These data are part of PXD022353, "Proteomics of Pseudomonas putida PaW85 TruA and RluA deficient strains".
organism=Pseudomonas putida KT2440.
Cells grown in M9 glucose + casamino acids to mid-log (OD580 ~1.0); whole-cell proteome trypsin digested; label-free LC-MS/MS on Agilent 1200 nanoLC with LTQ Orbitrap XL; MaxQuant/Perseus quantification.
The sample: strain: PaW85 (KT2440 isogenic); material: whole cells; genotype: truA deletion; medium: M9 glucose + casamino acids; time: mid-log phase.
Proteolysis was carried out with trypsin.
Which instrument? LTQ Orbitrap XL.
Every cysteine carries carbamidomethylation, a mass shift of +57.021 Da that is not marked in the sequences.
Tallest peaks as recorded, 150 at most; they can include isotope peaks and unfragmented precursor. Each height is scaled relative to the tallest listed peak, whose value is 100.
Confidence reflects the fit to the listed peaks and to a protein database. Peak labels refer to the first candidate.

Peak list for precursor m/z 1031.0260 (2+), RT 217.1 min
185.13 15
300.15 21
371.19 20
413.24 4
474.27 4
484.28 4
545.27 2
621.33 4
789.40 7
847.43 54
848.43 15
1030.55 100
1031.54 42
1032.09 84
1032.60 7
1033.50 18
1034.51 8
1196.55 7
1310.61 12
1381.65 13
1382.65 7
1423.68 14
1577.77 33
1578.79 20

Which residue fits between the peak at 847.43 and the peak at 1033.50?
The interval measures 186.07 and matches tryptophan (W), residue mass 186.08.

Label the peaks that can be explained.
474.27 is y5 | 621.33 is y6 | 847.43 is y8 | 1033.50 is y9 | 1196.55 is y10 | 1310.61 is y11 | 1381.65 is y12 | 1577.77 is y14 | 789.40 is y14++ | 185.13 is b2 | 413.24 is b4 | 484.28 is b5 | 1423.68 is b13-NH3 | 300.15 is internal-ALD | 371.19 is internal-ALDA | 545.27 is internal-PVANY | 848.43 is y8 iso1 | 1034.51 is y9 iso1 | 1382.65 is y12 iso1

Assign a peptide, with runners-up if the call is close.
{"LALDAPVANYWPEFAQAGK": "near certain, 98%"}